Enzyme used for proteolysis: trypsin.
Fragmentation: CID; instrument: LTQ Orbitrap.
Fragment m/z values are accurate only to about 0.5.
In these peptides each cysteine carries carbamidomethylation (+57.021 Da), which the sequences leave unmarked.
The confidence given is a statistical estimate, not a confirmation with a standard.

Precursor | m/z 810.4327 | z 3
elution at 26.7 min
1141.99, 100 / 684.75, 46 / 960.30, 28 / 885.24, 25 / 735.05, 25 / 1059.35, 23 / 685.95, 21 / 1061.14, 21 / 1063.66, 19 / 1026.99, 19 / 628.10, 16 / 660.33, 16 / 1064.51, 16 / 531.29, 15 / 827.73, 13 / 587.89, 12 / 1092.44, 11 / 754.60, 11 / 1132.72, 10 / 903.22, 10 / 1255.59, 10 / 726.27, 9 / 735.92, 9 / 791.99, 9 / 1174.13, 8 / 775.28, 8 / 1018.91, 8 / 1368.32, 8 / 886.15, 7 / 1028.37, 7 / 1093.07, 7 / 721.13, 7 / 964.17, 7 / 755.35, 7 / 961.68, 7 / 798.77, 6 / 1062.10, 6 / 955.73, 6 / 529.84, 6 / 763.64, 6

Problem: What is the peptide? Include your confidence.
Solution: GVGYGSAEKPLPVITGQDGTQAGVK (confidence 0.99)

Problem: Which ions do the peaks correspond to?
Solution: y11++ at 531.29, y12++ at 587.89, b13++ or y13-H2O++ at 628.10, y7 at 660.33, b14++ at 684.75, b8 at 721.13, b15-H2O++ at 726.27, b15++ at 735.05, b16++ at 763.64, y8 at 775.28, b17++ at 827.73, b18++ or y9-H2O at 885.24, y9 at 903.22, y10 at 960.30, b20++ at 964.17, y21++ at 1026.99, b21++ at 1028.37, b11 at 1059.35, y11 at 1061.14, y11 13C at 1062.10, b23++ at 1092.44, b24++ at 1141.99, b13 at 1255.59

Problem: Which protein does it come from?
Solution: Monosaccharide ABC transporter substrate-binding protein (CUT2 family) (C8U37_1048, A0A2T5INF8), residues 256 to 280.

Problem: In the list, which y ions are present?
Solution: y7, y8, y9, y10, y11, y12 and y21.